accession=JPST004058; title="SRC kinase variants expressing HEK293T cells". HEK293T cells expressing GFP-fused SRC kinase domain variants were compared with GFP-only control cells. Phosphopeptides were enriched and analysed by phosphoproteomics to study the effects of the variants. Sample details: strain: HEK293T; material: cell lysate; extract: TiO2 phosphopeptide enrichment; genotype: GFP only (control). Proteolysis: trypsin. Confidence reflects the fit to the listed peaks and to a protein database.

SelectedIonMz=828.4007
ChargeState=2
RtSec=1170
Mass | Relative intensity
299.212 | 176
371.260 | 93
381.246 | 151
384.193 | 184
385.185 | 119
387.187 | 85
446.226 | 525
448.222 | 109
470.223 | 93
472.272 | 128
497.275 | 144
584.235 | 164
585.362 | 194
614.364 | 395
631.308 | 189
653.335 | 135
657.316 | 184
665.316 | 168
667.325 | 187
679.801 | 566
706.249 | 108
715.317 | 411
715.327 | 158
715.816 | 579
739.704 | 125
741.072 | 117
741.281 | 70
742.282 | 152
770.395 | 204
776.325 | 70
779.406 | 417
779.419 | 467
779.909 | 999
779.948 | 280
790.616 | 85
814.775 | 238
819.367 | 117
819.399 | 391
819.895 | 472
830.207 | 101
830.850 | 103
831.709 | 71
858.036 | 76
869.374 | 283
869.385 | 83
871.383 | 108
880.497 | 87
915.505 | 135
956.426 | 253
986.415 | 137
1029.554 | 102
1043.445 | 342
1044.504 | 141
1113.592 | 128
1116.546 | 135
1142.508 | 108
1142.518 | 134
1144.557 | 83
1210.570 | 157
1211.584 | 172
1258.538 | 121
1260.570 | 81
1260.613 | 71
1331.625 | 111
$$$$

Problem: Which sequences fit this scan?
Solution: ILATDVSSKNT[Phospho]PDSK, probability 98%

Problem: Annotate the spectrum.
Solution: 446.23 y4, 741.28 y6, 869.37 y7, 956.43 y8, 1043.45 y9, 1142.51 y10, 679.80 y12^2, 715.32 y13^2, 915.51 b9, 1029.55 b10, 1210.57 b11, 1260.61 y12-98, 1331.63 y13-98, 381.25 b4-18, 779.41 prec-98^2, 819.40 prec-18^2, 819.90 prec-17^2, 387.19 ATDV internal, 715.82 y13^2+i, 1211.58 b11+i

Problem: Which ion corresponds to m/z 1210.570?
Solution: The annotation at m/z 1210.570 is b11, which stands for the first 11 residues (ILATDVSSKNT), charge 1+.

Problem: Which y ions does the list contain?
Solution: y4, y6, y7, y8, y9, y10, y12 and y13.

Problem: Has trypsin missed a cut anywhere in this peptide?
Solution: Yes, 1: after K9.